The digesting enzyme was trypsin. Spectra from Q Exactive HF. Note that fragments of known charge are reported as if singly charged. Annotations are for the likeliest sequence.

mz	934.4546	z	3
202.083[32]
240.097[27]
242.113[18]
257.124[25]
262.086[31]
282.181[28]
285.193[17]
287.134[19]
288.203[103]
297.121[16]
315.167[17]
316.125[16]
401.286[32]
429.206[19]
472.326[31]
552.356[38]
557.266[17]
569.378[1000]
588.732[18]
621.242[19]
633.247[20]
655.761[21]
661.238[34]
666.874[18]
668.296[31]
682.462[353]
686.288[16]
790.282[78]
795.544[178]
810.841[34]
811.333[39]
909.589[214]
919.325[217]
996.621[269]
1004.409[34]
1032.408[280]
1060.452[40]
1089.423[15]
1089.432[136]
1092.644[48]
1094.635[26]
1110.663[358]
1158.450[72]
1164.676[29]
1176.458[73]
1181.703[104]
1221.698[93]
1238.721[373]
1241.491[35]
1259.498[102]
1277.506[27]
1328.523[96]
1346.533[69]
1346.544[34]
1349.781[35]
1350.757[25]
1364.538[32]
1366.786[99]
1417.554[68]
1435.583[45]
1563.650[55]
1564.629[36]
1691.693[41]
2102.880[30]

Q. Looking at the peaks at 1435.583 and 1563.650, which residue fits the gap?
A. With a residue mass of 128.059, glutamine (Q) matches the gap of 128.067.

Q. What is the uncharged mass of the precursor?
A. 2800.342 Da, obtained as 3 × (m/z − 1.00728).

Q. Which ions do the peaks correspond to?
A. y5 = 569.378, y12 = 1238.721, y10 = 1110.663, y6 = 682.462, b8 = 1032.408, y9 = 996.621, b7 = 919.325, y8 = 909.589, y7 = 795.544, b9 = 1089.432, y11 = 1181.703, y2 = 288.203, b11-H2O = 1259.498, y13 = 1366.786, y12-NH3 = 1221.698, b6 = 790.282, b10 = 1176.458, b10-H2O = 1158.450, b12-H2O = 1346.533, b13-H2O = 1417.554, b14 = 1563.650, y10-H2O = 1092.644, b13 = 1435.583, b16 = 1691.693, b20^2 = 1060.452, y5-NH3 = 552.356, a8 = 1004.409, b15^2 = 810.841, b5 = 661.238, internal NS = 202.083, b12 = 1364.538, y3 = 401.286, y4 = 472.326, b2 = 262.086, b20-NH3 = 2102.880, y11-NH3 = 1164.676, internal LPA = 282.181, b11 = 1277.506, internal AQG = 257.124, a5 = 633.247, internal NSNL = 429.206, internal SAQ = 287.134, b10^2 = 588.732, internal SNL = 315.167, y5^2 = 285.193, internal NSN = 316.125

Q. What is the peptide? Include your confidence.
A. TC[Carbamidomethyl]FDHEEIGSTSAQGANSNLLPAILR
Est. probability: 0.99

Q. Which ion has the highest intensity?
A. The signal at m/z 569.378 is annotated y5: the last 5 residues (PAILR), charge 1+.